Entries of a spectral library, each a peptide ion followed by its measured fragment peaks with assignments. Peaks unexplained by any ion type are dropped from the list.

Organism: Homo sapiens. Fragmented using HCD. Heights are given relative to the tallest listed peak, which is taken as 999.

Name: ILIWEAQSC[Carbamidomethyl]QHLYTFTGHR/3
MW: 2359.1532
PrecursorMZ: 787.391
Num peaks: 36
175.119 212 y1
199.180 685 a2
227.175 999 b2
272.175 117 internal-IW-CO
300.169 137 internal-IW
316.129 139 internal-WE
340.258 143 b3
369.199 42 y3
387.167 41 internal-WEA
429.214 101 internal-IWE
470.247 98 y4
526.338 74 b4
542.293 83 internal-LIWE
617.316 148 y5
718.363 299 y6
753.844 236 y12++
808.875 98 y13-H2O++
809.364 145 y13-NH3++
817.882 95 y13++
818.377 129 y13++ isotope
853.395 530 y14++
881.425 487 y7
908.920 159 y15-H2O++
909.409 257 y15-NH3++
917.920 418 y15++
994.510 299 y8
1002.449 148 y16-NH3++
1002.947 225 y16-NH3++ isotope
1010.959 769 y16++
1058.982 43 y17-NH3++
1067.504 285 y17++
1067.999 439 y17++ isotope
1124.042 47 y18++
1131.569 241 y9
1419.667 40 y11
1506.701 150 y12
Probability correct: 0.99

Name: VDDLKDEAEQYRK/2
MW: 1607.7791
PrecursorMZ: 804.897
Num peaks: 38
129.102 399 y1-H2O
136.075 108 immonium Y
147.113 57 y1
201.123 115 internal-DL-CO
215.102 75 b2
229.118 61 internal-DL
242.186 67 internal-LK
258.108 71 internal-EQ
303.213 62 y2
330.129 769 b3
344.145 56 internal-DDL
415.219 172 a4
443.212 114 b4
466.280 84 y3
575.284 55 y9-NH3++
583.792 222 y9++
594.336 168 y4
640.336 498 y10++
668.320 54 b6-H2O
686.336 216 b6
688.839 53 y11-H2O++
689.341 63 y11-NH3++
697.847 394 y11++
723.378 138 y5
731.841 142 b12++
755.361 234 y12++
794.413 284 y6
795.890 275 precursor-H2O++
796.389 295 precursor-NH3++
815.377 94 b7
886.411 65 b8
905.444 48 y7-H2O
906.435 54 y7-NH3
923.454 349 y7
1020.480 56 y8-H2O
1038.485 999 y8
1166.580 391 y9
1279.650 42 y10
Probability correct: 0.99